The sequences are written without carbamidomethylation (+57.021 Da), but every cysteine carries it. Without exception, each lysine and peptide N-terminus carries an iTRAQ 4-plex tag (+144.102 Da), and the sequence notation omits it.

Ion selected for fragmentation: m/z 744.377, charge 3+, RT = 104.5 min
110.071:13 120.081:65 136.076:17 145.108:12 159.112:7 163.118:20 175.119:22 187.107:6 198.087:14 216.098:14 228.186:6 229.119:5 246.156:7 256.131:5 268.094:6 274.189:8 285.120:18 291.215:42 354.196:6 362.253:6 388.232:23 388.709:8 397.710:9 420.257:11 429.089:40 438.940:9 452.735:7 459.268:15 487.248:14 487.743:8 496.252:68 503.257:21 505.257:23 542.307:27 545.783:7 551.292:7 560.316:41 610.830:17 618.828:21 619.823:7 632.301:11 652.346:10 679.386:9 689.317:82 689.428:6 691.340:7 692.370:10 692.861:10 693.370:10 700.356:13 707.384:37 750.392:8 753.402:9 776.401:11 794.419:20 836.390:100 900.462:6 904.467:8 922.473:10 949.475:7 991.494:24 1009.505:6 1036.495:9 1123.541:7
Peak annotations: 120.081 (F immonium); 145.108 (tag ion); 159.112 (int. SV-CO); 175.119 (y1); 187.107 (int. SV); 198.087 (int. NT-H2O); 216.098 (int. NT); 246.156 (b1); 274.189 (y2); 388.232 (y3); 459.268 (b3); 503.257 (y4); 542.307 (b4-H2O); 560.316 (b4); 632.301 (y5); 679.386 (a5); 689.317 (y6); 707.384 (b5); 776.401 (b6-H2O); 794.419 (b6); 836.390 (y7); 904.467 (b7-H2O); 922.473 (b7); 949.475 (y8); 991.494 (b8-H2O); 1009.505 (b8); 1036.495 (y9); 1123.541 (y10)
Leading candidate: TVNTFSQSVSSLFGEDNVR
ID confidence: 99%
Other contenders: none found
Formula: C93[13C]3H151N26[15N]O34
Monoisotopic mass: 2230.0988 Da
Explained intensity: 56%
Organism: Homo sapiens
Precursor neutral mass: 2230.109 Da

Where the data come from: Taxonomy: Homo sapiens. Conditions of this sample: strain: HCT116; material: cells; health: colorectal cancer; itraq mix: metastatic clone (116, 117) vs non-metastatic parent clone (114, 115). The proteins had been digested by trypsin. Mass spectrometer used: LTQ Orbitrap Velos.